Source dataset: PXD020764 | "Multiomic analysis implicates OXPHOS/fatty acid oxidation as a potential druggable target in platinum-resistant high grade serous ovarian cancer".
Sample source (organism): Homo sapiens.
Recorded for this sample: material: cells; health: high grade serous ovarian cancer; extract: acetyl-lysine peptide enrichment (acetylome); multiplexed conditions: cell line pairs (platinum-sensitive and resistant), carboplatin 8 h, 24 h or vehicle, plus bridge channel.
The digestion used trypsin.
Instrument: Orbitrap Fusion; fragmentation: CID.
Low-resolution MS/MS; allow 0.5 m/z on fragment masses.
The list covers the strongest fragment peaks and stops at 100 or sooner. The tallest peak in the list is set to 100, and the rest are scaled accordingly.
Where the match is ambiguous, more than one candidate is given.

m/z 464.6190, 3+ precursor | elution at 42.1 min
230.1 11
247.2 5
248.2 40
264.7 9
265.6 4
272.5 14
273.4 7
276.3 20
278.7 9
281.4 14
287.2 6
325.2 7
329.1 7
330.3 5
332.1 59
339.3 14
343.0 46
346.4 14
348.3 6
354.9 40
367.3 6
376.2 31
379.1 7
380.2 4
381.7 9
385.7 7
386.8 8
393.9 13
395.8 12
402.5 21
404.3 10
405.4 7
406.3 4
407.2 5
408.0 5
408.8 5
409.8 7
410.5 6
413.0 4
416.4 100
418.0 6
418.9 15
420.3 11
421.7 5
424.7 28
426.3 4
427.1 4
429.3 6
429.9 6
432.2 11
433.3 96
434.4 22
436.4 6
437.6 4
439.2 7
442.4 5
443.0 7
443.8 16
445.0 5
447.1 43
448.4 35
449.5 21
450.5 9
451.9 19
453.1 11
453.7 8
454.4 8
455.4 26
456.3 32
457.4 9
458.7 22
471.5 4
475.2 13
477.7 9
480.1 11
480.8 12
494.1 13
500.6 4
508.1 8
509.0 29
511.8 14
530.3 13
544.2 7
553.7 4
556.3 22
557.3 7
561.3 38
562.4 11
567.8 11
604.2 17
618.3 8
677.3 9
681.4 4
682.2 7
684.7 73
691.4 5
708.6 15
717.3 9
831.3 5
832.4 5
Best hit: (+229.16)-GK(+42.01)VQFQGK(+229.16) (confidence 99%)
Mods: a TMT 6/10/11-plex tag on the N-terminus, acetylation on K2 and a TMT 6/10/11-plex tag on K8
Formula: C58[13C]8H108N14[15N]2O16
Calculated mass: 1390.8338 Da
Matched intensity: 35%
Cleavages seen: 6 of 7
Taxon: Homo sapiens
Precursor neutral mass: 1390.835 Da
Residues the ladder does not order: K2-V3
Peak identities:
y1 +K(+229.16)	376.2
y2 +G	433.3
y3 +Q	561.3
y3^2	281.4
y4 +F	708.6
y4^2	354.9
y5^2 +Q	418.9
b1 +(+229.16)-G	287.2
b3 +K(+42.01)V	556.3
b3^2	278.7
b4^2 +Q	343.0
b5^2 +F	416.4
b7^2 +QG	509.0
a2	429.3
precursor-H2O^3	458.7
y2+i	434.4
b3+i	557.3
y3+i	562.4